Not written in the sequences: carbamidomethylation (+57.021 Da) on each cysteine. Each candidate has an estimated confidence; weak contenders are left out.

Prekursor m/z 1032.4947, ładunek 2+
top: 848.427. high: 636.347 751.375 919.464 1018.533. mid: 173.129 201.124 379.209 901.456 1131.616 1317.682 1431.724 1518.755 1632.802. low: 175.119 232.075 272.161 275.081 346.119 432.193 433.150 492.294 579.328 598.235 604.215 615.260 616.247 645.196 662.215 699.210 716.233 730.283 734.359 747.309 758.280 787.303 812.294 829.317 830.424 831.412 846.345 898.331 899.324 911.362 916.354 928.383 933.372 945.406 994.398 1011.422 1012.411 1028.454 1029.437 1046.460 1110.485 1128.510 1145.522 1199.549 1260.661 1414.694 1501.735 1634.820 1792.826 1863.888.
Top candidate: TVACNSNGELVAPN(+0.98)GSIGFR [near certain, 99%]
Modifications: deamidation on N14; Chemical formula: C86H138N26O31S; Calculated mass: 2062.9742 Da; Precursor mass error: +0.3 ppm; Share of listed intensity explained: 89%; Bonds covered: 17 of 19; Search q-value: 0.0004; Protein: nitrate reductase (quinone) (HWQ14_14855, A0A7H8UGL1); Protein's organism: Enterobacter cloacae; Precursor neutral mass: 2062.975 Da; Stretches of unproven order: T1-V2, G18-F19
Explained peaks:
* 173.129 = a2
* 175.119 = y1
* 201.124 = b2
* 232.075 = int AC
* 272.161 = b3
* 275.081 = int CN
* 346.119 = int ACN
* 379.209 = y3
* 432.193 = b4
* 433.150 = int ACNS
* 492.294 = y4
* 579.328 = y5
* 615.260 = b6-H2O
* 616.247 = b6-NH3
* 636.347 = y6
* 730.283 = b7-NH3
* 747.309 = b7
* 751.375 = y7
* 787.303 = b8-NH3
* 830.424 = y8-H2O
* 848.427 = y8
* 901.456 = y9-H2O
* 916.354 = b9-NH3
* 919.464 = y9
* 933.372 = b9
* 1018.533 = y10
* 1028.454 = b10-H2O
* 1029.437 = b10-NH3
* 1046.460 = b10
* 1128.510 = b11-NH3
* 1131.616 = y11
* 1145.522 = b11
* 1260.661 = y12
* 1317.682 = y13
* 1414.694 = y14-NH3
* 1431.724 = y14
* 1501.735 = y15-NH3
* 1518.755 = y15
* 1632.802 = y16
* 1792.826 = y17

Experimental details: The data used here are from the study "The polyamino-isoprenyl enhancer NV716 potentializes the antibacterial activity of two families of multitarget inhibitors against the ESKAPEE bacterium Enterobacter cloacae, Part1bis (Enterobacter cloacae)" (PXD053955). The material is from Enterobacter cloacae. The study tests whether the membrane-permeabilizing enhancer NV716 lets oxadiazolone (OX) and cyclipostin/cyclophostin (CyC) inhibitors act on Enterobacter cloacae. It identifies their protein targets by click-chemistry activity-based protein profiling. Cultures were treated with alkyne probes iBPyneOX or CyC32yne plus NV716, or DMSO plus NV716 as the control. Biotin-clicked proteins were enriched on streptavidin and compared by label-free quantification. Sample conditions: strain: ATCC 23355; material: cell lysate; extract: streptavidin enrichment of click-labelled proteins. Proteins were cut into peptides with trypsin. Acquisition instrument: Q Exactive Plus. Fragment peaks have been charge-reduced to 1+ wherever their charge could be determined.